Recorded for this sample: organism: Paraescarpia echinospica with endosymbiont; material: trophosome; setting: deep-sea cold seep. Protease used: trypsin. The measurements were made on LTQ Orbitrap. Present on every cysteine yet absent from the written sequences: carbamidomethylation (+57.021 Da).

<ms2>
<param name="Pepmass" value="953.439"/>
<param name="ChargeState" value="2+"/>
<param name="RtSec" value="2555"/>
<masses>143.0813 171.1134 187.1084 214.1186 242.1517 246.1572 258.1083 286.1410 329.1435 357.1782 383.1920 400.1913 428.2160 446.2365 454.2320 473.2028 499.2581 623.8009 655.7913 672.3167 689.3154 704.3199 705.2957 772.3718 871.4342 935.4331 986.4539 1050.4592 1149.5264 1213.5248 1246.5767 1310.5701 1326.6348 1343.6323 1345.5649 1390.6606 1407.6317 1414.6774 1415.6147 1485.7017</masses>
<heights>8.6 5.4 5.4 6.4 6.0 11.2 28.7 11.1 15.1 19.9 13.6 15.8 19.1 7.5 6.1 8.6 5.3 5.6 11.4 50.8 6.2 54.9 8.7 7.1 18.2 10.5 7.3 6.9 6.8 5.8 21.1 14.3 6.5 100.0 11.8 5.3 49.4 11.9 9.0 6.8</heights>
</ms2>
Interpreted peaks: 143.0813 (b2) | 171.1134 (internal VA) | 242.1517 (internal VAA) | 246.1572 (y2) | 258.1083 (b3) | 286.1410 (internal ADV) | 357.1782 (b4) | 428.2160 (b5) | 446.2365 (y4) | 473.2028 (internal PPYD) | 499.2581 (b6) | 655.7913 (y11^2+) | 672.3167 (y12-64^2+) | 689.3154 (y6) | 704.3199 (y12^2+) | 871.4342 (y8-64) | 935.4331 (y8) | 986.4539 (y9-64) | 1050.4592 (y9) | 1149.5264 (y10-64) | 1213.5248 (y10) | 1246.5767 (y11-64) | 1310.5701 (y11) | 1343.6323 (y12-64) | 1407.6317 (y12) | 1485.7017 (y14-64)
Leading candidate: AADVAAPPYDVM[Oxidation]NEAEAR
Estimated probability: 0.99
Other possibilities: none
Modified residues: oxidation on M12
Monoisotopic mass: 1904.8574 Da
Stretches of unproven order: V11-M12, N13-E14, A15-E16, A17-R18